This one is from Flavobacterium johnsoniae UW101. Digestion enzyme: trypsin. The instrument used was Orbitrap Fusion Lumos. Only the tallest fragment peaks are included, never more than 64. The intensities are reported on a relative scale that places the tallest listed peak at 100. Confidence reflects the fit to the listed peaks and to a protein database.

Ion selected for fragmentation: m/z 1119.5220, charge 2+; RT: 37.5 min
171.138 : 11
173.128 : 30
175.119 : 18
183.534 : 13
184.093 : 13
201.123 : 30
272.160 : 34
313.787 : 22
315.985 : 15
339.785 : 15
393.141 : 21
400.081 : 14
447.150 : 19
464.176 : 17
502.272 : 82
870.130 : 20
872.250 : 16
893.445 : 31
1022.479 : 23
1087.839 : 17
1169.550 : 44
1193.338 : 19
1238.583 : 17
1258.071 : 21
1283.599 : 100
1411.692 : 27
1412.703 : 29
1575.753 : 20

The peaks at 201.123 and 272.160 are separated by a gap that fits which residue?
Spacing 71.037 -> alanine (A), residue mass 71.037.

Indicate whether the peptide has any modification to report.
No reportable modification.

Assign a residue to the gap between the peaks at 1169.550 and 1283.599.
The two peaks differ by 114.049; this matches asparagine (N), residue mass 114.043.

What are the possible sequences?
SIAYNDYKNFEYIDAAGQR (prob. 99%)

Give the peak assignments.
y1 at 175.119, y5 at 502.272, y8 at 893.445, y9 at 1022.479, y10 at 1169.550, y11 at 1283.599, y12 at 1411.692, b2 at 201.123, b3 at 272.160, a2 at 173.128, internal YND at 393.141, internal AYND at 464.176, y12 M+1 at 1412.703

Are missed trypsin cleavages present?
Count: 1. Location: after K8.

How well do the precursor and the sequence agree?
The theoretical m/z is 1119.5267, which gives an error of -4.2 ppm.

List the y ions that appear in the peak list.
y1, y5, y8, y9, y10, y11 and y12.